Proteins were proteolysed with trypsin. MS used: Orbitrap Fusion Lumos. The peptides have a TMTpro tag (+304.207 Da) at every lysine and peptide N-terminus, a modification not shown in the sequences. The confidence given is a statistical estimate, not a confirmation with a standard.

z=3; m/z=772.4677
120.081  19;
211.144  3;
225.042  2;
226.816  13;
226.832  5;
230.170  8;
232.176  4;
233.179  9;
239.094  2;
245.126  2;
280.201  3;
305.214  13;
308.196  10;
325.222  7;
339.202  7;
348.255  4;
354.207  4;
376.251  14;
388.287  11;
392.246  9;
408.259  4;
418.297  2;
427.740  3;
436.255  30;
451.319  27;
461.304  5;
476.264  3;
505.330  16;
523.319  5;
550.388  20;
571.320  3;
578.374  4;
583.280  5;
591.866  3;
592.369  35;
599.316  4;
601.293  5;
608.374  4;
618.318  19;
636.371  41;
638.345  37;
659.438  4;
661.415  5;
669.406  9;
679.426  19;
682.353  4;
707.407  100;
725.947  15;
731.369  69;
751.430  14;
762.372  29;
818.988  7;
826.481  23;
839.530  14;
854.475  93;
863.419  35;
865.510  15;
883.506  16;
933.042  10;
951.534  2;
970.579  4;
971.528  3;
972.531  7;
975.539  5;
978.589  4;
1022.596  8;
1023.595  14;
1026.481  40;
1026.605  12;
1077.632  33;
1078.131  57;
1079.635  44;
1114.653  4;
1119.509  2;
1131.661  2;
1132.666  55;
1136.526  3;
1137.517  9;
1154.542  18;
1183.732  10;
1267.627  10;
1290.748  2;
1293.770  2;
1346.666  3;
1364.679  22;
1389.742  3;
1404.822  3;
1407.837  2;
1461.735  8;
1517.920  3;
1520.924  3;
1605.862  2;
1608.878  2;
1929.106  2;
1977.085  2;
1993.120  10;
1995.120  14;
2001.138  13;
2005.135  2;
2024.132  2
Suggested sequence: AFDIKPGLWEVK
Chance of being right: 99%
Runners-up: none in contention
Monoisotopic mass: 2314.3871 Da
Error: -2.5 ppm
Matched intensity: 28%
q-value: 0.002
Species: Bdellovibrio bacteriovorus
Measured neutral mass: 2314.381 Da
Termini: one end was not made by the enzyme
Assignments: y_7 = 1132.67, b_3 = 638.35, b_5^2 = 592.37, y_1 = 451.32, y_2 = 550.39, y_3 = 679.43, F immonium = 120.08, b_10^2 = 883.51, y_4 = 865.51, b_8^2 = 725.95, b_1 = 376.25, y_9^2 = 839.53, b_4 = 751.43, intact tag = 305.21, b_11^2 = 933.04, b_5 = 1183.73, b_7^2 = 669.41, b_9^2 = 818.99, b_2 = 523.32, y_3-18 = 661.42, y_11^2 = 970.58, y_5 = 978.59, internal PGLWEV = 682.35, a_1 = 348.26, y_7-18 = 1114.65